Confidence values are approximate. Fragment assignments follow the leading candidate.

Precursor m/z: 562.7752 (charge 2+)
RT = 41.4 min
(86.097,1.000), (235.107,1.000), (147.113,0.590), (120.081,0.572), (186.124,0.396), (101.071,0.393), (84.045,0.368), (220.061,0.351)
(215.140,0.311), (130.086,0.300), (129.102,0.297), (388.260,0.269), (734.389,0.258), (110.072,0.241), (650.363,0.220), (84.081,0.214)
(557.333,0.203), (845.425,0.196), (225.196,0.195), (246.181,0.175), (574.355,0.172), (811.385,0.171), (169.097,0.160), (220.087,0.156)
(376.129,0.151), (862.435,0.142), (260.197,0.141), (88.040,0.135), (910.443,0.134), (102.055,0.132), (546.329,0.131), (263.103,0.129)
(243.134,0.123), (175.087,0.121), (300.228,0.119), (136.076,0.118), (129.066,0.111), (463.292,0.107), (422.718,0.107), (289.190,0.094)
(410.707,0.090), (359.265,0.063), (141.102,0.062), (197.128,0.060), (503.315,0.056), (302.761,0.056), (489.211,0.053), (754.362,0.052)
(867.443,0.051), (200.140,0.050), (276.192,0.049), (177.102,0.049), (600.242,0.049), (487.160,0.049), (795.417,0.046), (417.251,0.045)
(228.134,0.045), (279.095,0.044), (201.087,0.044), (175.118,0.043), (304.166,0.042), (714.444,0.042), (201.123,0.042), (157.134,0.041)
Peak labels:
y1: 147.11
y2: 246.18
y3: 359.27
y5: 574.36
y6: 734.39
b2: 263.10
y1-H2O: 129.10
y1-NH3: 130.09
y5-NH3: 557.33
y7-NH3: 845.43
y7-H2O²⁺: 422.72
a1: 88.04
a2: 235.11
internal-QC[+57.0215]S: 376.13
internal-C[+57.0215]SQI: 489.21
imm(Q-NH3): 84.05
imm(K-NH3): 84.08
imm(L/I): 86.10
imm(Q): 101.07
imm(F): 120.08
Best match: DFQC[+57.0215]SQIVK (prob. 0.99)
Modified residues: carbamidomethylation on C4
Chemical formula: C48H77N13O16S
Calculated monoisotopic mass: 1123.5332 Da
Explained intensity: 56%
Backbone bonds with an ion: 6 of 8
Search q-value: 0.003
Organism: Drosophila melanogaster
Precursor neutral mass: 1123.536 Da

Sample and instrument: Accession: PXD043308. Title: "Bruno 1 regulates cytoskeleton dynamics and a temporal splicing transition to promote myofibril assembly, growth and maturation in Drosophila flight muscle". Sample species: Drosophila melanogaster. Recorded for this sample: material: flight muscle. The sample was digested using trypsin. Spectra were recorded on Q Exactive HF using HCD fragmentation.